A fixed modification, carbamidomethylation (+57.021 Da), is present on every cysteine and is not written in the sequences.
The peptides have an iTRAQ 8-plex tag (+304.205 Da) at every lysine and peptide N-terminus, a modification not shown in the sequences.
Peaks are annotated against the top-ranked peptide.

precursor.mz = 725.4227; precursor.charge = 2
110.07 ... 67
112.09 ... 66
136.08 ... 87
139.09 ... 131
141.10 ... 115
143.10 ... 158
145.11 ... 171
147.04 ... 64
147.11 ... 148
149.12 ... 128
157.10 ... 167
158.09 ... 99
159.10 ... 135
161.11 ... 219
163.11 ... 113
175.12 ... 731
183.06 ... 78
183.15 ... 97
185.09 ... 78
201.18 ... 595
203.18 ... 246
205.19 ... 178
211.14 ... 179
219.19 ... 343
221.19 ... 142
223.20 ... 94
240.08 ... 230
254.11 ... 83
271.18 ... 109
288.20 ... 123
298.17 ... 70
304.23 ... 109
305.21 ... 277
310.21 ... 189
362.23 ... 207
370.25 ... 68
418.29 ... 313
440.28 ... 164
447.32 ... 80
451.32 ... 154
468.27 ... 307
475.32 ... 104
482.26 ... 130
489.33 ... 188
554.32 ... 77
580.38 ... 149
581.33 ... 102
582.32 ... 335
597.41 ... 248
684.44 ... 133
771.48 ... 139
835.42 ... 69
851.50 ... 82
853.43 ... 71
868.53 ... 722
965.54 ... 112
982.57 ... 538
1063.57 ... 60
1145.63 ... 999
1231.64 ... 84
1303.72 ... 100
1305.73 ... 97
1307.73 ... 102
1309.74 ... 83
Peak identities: 175.12 = y1 +R | 288.20 = y2 +L | 597.41 = y5 +PLV | 684.44 = y6 +S | 771.48 = y7 +S | 868.53 = y8 +P | 982.57 = y9 +N | 468.27 = b1 +Y | 582.32 = b2 +N | 853.43 = b5 +PSS | 1063.57 = b7 +PL | 158.09 = y1-NH3 | 271.18 = y2-NH3 | 370.25 = y3-NH3 | 580.38 = y5-NH3 | 851.50 = y8-NH3 | 965.54 = y9-NH3 | 835.42 = b5-H2O | 1145.63 = b8-NH3 | 440.28 = a1 | 554.32 = a2 | 157.10 = internal PS-CO | 183.15 = internal PL-CO | 185.09 = internal PS | 211.14 = internal PL | 298.17 = internal SPL | 310.21 = internal PLV | 482.26 = internal PSSPL | 581.33 = internal PSSPLV | 112.09 = immonium R-NH3 | 136.08 = immonium Y
Plausible peptides:
- YNPSSPLVLR (prob. 99%)
Mods: only the fixed ones
Molecular formula: C59[13C]7H108N17[15N]O18
Calculated mass: 1448.8294 Da
Error: +1.0 ppm
Intensity explained: 55%
Protein: Uncharacterized protein (PHATR_18693, B5Y5C9)
Residues: 1097-1106

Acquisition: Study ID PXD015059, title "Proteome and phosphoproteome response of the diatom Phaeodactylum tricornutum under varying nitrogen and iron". The sample originates from Phaeodactylum tricornutum. Conditions of this sample: material: cells. Protein digestion was performed with trypsin. The instrument used was LTQ Orbitrap Velos.